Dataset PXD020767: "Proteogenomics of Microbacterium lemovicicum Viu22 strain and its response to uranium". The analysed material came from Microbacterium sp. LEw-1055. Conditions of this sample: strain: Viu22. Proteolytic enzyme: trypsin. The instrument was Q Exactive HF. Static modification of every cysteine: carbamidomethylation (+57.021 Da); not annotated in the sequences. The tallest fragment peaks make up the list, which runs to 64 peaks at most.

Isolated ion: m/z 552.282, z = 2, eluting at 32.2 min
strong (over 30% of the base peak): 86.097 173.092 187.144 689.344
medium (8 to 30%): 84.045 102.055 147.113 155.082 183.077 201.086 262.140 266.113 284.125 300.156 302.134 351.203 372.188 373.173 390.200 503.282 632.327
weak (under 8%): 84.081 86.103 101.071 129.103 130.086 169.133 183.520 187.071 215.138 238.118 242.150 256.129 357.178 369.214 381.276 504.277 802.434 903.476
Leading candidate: EATIGEIQDK
Match confidence: firm, 99%
Molecular formula: C46H78N12O19; Theoretical neutral mass: 1102.5506 Da; Explained intensity: 86%; Measured neutral mass: 1102.549 Da; Stretches of unproven order: E1-A2
Fragment assignments:
y1+ +K 147.11
y2+ +D 262.14
y3+ +Q 390.20
y4+ +I 503.28
y5+ +E 632.33
y6+ +G 689.34
y7+ +I 802.43
y8+ +T 903.48
b2+ +EA 201.09
b3+ +T 302.13
y1-H2O+ 129.10
y1-NH3+ 130.09
y3-H2O+ 372.19
y3-NH3+ 373.17
b2-H2O+ 183.08
b3-H2O+ 284.13
a1+ 102.06
a2+ 173.09
internal GE 187.07
internal TI-CO 187.14
internal TI 215.14
internal IQ 242.15
internal IGE 300.16
internal IQD 357.18
Imm-E-H2O 84.05
Imm-K-NH3 84.08
Imm-L/I 86.10
Imm-Q 101.07